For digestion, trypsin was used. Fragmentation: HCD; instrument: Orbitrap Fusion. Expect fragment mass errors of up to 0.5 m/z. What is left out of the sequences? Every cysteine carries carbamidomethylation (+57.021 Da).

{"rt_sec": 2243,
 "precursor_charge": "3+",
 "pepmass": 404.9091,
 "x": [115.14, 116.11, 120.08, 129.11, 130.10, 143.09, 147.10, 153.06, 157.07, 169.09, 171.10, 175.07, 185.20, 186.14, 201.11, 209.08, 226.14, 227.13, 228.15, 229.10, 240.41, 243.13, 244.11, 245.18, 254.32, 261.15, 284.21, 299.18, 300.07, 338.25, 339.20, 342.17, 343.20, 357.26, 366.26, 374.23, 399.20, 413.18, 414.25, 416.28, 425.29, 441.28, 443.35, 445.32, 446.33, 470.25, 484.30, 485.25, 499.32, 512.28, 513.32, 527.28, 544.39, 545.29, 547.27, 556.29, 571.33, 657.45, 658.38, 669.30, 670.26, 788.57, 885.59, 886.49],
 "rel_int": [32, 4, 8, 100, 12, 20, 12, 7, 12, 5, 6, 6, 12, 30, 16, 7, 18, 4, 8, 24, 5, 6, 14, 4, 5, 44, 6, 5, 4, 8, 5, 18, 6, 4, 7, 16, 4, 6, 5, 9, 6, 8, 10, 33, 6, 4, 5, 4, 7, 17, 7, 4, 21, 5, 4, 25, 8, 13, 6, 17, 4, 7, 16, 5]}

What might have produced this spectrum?
1. AAGKPMIVAINK (99%)

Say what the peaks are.
  115.14 a2
  129.11 y1-18
  143.09 b2
  147.10 y1
  243.13 y2-18
  244.11 y2-17
  261.15 y2
  357.26 y3-17
  374.23 y3
  425.29 b5
  443.35 y8^2
  445.32 y4
  446.33 y4 iso1
  544.39 y5
  545.29 y5 iso1
  556.29 b6
  571.33 y11^2
  657.45 y6
  658.38 y6 iso1
  669.30 b7
  670.26 b7 iso1
  788.57 y7
  885.59 y8
  886.49 y8 iso1

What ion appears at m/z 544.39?
The ion y5 accounts for m/z 544.39: the last 5 residues (VAINK), charge 1+.

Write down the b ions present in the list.
b2, b5, b6 and b7.